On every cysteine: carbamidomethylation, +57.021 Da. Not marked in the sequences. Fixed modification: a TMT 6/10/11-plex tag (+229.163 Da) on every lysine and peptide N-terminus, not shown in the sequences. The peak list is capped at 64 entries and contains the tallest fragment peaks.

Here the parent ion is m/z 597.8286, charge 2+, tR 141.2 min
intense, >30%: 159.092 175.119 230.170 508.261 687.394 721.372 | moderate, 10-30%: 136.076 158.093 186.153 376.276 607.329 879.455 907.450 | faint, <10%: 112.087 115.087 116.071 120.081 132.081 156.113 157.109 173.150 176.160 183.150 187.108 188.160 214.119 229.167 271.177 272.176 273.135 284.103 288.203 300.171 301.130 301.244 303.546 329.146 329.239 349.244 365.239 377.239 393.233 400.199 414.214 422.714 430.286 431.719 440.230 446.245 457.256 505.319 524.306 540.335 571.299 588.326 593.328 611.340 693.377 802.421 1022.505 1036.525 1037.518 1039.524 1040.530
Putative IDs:
1. YDVNWLR, 0.99
PTMs: only the fixed ones | Formula: C53[13C]4H84N13[15N]O14 | Calculated monoisotopic mass: 1193.6396 Da | Precursor mass error: +2.6 ppm | Explained intensity: 74% | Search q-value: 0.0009 | Observed mass: 1193.643 Da | Order not fixed by the main ion series: none
Marked peaks: 230.170 (cleaved tag), 175.119 (y1+), 159.092 (imm(W)), 508.261 (b2+), 721.372 (b4+), 687.394 (y5+), 607.329 (b3+), 158.093 (y1-NH3+), 136.076 (imm(Y)), 879.455 (a5+), 907.450 (b5+), 393.233 (b1+), 365.239 (a1+), 693.377 (a4+), 271.177 (y2-NH3+), 112.087 (imm(R-NH3)), 457.256 (y3-NH3+), 288.203 (y2+), 157.109 (y1-H2O+), 301.130 (int(NW)), 571.299 (y4-NH3+), 273.135 (int(NW-CO)), 802.421 (y6+), 400.199 (int(VNW)), 272.176 (int(WL-CO)), 214.119 (int(VN)), 300.171 (int(WL)), 414.214 (int(NWL)), 588.326 (y4+), 329.146 (int(DVN))

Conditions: The sample was prepared from Emiliania huxleyi. The protease here was trypsin. Instrument: Q Exactive HF; fragmentation: HCD.